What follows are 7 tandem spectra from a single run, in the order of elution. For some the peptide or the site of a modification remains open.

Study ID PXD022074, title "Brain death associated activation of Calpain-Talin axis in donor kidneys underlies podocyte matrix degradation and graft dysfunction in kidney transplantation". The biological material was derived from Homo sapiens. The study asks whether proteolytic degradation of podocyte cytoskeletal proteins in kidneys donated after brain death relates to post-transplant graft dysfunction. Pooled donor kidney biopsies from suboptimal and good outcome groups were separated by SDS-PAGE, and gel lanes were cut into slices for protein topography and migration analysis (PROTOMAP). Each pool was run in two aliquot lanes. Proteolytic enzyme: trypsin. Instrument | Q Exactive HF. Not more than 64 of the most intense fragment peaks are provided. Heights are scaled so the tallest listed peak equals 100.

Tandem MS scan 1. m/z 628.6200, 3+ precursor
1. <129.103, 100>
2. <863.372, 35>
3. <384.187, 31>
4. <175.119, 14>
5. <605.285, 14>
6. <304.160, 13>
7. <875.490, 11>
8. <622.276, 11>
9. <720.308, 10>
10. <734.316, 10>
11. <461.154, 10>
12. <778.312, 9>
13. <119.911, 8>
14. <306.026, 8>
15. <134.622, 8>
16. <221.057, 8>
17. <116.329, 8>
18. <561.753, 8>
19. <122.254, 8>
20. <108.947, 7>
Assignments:
863.372: y7
175.119: y1
605.285: y5
304.160: y2
622.276: p-18(3+)
720.308: y12(2+)
734.316: y6
561.753: y9(2+)
Likeliest peptide: EGKESTEMKEETAEER as its M+1 isotope
Match probability: 0.90
Other contenders: n/a
Mods: none | Backbone bonds with an ion: 7 of 15 | Species: Homo sapiens | Precursor neutral mass: 1882.838 Da (M+1 peak)

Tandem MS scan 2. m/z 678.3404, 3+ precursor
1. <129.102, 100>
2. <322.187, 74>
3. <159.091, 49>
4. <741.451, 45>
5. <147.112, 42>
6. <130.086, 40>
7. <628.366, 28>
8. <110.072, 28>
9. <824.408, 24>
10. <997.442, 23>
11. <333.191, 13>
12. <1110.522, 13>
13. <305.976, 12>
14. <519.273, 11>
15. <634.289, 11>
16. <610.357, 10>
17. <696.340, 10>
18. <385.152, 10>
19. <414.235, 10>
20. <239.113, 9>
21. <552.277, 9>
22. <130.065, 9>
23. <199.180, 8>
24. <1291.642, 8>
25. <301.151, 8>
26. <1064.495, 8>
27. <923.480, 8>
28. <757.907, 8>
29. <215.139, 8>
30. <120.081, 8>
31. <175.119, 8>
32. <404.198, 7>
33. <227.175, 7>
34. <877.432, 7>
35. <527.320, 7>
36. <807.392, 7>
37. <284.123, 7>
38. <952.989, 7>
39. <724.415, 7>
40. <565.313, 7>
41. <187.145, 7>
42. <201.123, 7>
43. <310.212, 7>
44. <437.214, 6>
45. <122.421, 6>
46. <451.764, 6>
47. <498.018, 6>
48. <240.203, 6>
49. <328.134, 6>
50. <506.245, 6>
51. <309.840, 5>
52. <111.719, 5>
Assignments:
322.187: y2
110.072: immonium H
824.408: y6
997.442: b9
1110.522: b10
696.340: y5
385.152: b4
923.480: y7
120.081: immonium F
175.119: y1
404.198: y6-17(2+)
807.392: y6-17
565.313: y4
437.214: y3
328.134: b3
Likeliest peptide: C[Pyro-carbamidomethyl]AIGVTHFQLVQMKDFR
Match probability: 0.70
Other contenders: n/a
Precursor neutral mass: 2031.999 Da

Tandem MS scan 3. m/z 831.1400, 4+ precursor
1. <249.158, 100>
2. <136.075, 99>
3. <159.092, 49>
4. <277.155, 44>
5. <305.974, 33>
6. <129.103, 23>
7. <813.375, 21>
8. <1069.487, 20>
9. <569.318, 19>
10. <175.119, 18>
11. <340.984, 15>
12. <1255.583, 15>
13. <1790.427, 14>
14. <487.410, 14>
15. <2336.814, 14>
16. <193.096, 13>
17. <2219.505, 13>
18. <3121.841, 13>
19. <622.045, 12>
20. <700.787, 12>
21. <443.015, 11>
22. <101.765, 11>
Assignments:
249.158: a2
136.075: immonium Y
159.092: immonium W
277.155: b2
813.375: y7
1069.487: y9
569.318: y5
175.119: y1
1255.583: y10
Likeliest peptide: YILEWC[Carbamidomethyl]VLSDKAPC[Carbamidomethyl]ITDWQQEDGTVHR as its M+2 isotope
Match probability: 0.60
Other contenders: n/a
Precursor neutral mass: 3320.531 Da (M+2 peak)

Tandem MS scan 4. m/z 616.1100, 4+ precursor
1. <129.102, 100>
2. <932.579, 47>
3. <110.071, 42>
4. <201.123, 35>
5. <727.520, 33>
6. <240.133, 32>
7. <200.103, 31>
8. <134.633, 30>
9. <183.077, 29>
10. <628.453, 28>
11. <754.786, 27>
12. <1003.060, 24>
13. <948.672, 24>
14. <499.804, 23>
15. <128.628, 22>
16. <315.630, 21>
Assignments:
129.102: y1-18
932.579: y16(2+)
110.071: immonium H
727.520: y6
200.103: b2
183.077: b2-17
628.453: y5
Likeliest peptide: AQDGSHPLSLQDLIEKVVILRK as its M+2 isotope
Match probability: 0.60
Other contenders: n/a
Precursor neutral mass: 2460.411 Da (M+2 peak)

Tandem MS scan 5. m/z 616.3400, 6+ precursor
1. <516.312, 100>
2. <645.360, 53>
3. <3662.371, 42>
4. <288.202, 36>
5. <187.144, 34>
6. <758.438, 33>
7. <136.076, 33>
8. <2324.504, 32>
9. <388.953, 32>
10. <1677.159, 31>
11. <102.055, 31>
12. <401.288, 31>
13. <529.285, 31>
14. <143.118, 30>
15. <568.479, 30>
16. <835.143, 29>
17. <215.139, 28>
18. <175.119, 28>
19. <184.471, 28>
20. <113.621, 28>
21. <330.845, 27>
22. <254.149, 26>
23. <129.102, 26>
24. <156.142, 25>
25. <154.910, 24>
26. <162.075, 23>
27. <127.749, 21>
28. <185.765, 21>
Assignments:
516.312: y4
645.360: y5
288.202: y2
187.144: a2
758.438: y6
102.055: immonium E
401.288: y3
215.139: b2
175.119: y1
254.149: b3-18
Likeliest peptide: LTGIPKDLPETLNELHLDHNKIQAIELEDLLR as its M+2 isotope
Match probability: 0.30
Other contenders: LTGIPKDLPETLNELHLDHN[Deamidated]KIQAIELEDLLR as its M+1 isotope, probability 0.15; LTGIPKDLPETLN[Deamidated]ELHLDHNKIQAIELEDLLR as its M+1 isotope, probability 0.15
Deamidation and a 13C precursor both add about 1 Da.
Precursor neutral mass: 3691.996 Da (M+2 peak)

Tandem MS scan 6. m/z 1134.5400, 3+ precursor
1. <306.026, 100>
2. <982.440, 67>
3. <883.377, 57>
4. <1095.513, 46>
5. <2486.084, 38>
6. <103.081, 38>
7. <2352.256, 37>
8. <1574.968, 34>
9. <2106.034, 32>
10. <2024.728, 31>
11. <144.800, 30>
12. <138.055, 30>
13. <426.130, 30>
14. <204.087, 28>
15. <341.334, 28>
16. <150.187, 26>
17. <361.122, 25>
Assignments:
982.440: y8
883.377: y7
1095.513: y9
Likeliest peptide: LEEVC[Carbamidomethyl]LKDPMSVADSLYN[Deamidated]LQLVQDFC[Carbamidomethyl]ASR
Match probability: 0.30
Other contenders: LEEVC[Carbamidomethyl]LKDPMSVADSLYNLQLVQDFC[Carbamidomethyl]ASR as its M+1 isotope, probability 0.20; LEEVC[Carbamidomethyl]LKDPMSVADSLYNLQ[Deamidated]LVQDFC[Carbamidomethyl]ASR, probability 0.05
Deamidation and a 13C precursor both add about 1 Da.
Precursor neutral mass: 3400.598 Da

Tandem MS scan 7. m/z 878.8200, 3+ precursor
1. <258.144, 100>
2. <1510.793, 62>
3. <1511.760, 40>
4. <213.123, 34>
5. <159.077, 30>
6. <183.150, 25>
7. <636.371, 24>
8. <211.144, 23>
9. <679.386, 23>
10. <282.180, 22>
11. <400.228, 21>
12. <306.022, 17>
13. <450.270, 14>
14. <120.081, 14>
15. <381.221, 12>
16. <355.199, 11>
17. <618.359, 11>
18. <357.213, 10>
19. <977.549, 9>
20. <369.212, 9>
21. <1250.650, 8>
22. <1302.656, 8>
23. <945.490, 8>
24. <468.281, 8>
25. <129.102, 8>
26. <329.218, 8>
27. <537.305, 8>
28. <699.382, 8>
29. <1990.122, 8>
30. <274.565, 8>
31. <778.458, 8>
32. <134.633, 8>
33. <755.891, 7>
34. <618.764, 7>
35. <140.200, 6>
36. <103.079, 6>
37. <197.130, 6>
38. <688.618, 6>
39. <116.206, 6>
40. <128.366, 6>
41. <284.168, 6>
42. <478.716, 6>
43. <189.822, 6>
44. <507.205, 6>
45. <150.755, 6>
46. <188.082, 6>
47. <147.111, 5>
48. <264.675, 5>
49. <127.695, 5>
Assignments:
258.144: b3
1510.793: y13
159.077: b2
183.150: internal PL-28
211.144: internal PL
679.386: y6
282.180: internal PLA
381.221: y3
357.213: b4
977.549: y9
369.212: internal PLAS
1250.650: y11
468.281: internal PLASV
129.102: y1-18
329.218: a4
537.305: y10-17(2+)
778.458: y7
755.891: y13(2+)
197.130: internal VP
284.168: y2
147.111: y1
Likeliest peptide: SAVVPLASVSVIPYC[Carbamidomethyl]LAQVLGQPHK as its M+1 isotope
Match probability: 0.90
Other contenders: n/a
Mods: carbamidomethylation on C15 | Backbone bonds with an ion: 11 of 24 | Species: Homo sapiens | Precursor neutral mass: 2633.438 Da (M+1 peak)